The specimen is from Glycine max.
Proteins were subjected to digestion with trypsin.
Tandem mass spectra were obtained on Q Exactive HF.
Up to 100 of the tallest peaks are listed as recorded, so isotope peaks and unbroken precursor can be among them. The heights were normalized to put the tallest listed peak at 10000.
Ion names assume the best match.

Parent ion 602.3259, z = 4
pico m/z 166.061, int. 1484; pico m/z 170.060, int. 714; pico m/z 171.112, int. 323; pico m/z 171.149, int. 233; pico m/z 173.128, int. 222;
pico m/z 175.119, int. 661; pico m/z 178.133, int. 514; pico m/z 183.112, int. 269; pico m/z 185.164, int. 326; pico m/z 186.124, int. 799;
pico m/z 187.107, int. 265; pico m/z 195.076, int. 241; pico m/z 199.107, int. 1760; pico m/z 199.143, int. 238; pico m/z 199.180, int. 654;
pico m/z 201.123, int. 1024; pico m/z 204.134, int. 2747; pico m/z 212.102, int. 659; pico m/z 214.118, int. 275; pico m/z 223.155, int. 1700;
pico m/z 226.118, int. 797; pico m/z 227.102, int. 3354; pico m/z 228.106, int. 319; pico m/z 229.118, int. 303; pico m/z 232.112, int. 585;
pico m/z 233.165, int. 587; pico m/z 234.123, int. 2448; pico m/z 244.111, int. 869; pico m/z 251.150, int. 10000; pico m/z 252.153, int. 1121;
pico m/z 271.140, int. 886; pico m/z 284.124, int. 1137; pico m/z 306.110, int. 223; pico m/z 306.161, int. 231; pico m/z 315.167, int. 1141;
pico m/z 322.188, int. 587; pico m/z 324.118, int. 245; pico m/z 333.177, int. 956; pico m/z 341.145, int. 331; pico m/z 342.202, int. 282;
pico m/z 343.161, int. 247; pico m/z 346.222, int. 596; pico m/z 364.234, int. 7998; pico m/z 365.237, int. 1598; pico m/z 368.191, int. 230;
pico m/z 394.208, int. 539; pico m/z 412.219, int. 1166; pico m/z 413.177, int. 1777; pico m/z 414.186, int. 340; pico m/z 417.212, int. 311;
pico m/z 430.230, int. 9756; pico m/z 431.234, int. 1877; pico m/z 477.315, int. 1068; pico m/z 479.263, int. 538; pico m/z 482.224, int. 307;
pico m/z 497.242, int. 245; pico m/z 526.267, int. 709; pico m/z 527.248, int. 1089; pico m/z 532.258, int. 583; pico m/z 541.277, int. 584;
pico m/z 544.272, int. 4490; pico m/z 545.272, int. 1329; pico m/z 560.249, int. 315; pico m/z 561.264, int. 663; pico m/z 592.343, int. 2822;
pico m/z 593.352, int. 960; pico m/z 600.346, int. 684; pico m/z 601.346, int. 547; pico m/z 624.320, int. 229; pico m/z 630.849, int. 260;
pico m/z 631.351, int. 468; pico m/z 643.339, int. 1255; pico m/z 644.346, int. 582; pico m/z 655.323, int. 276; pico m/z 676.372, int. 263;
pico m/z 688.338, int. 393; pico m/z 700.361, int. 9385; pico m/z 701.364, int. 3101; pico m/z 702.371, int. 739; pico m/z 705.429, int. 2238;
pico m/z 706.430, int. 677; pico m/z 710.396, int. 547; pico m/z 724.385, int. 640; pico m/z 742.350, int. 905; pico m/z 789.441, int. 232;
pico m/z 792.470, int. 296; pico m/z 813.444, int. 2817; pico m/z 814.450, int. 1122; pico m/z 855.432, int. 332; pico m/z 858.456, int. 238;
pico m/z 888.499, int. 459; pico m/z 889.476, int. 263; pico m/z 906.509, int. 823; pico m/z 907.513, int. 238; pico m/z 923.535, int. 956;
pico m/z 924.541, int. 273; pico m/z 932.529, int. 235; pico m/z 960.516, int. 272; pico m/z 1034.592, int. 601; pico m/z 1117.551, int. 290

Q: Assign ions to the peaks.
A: 204.134 is y2, 333.177 is y3, 430.230 is y4, 544.272 is y5, 643.339 is y6, 700.361 is y7, 813.444 is y8, 960.516 is y9, 251.150 is b2, 364.234 is b3, 477.315 is b4, 592.343 is b5, 705.429 is b6, 906.509 is b8, 1034.592 is b9, 630.849 is b11++, 186.124 is y2-H2O, 187.107 is y2-NH3, 315.167 is y3-H2O, 412.219 is y4-H2O, 526.267 is y5-H2O, 527.248 is y5-NH3, 346.222 is b3-H2O, 888.499 is b8-H2O, 889.476 is b8-NH3, 223.155 is a2, 171.112 is int LG, 173.128 is int LS-CO, 183.112 is int LS-H2O, 199.107 is int PE-CO, 201.123 is int LS, 212.102 is int NP, 214.118 is int VN, 227.102 is int PE, 229.118 is int ID, 271.140 is int GVN, 284.124 is int PEG, 341.145 is int NPE, 342.202 is int LID, 368.191 is int GVNP, 479.263 is int HLID, 541.277 is int KPEW, 560.249 is int PEWF, 228.106 is int PE M+1, 252.153 is b2 M+1, 365.237 is b3 M+1, 431.234 is y4 M+1, 545.272 is y5 M+1, 644.346 is y6 M+1, 701.364 is y7 M+1, 702.371 is y7 M+2, 706.430 is b6 M+1, 814.450 is y8 M+1, 907.513 is b8 M+1

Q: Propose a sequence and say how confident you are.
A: LHLIDLSNKPEWFLGVNPEGK
Posterior probability: 99%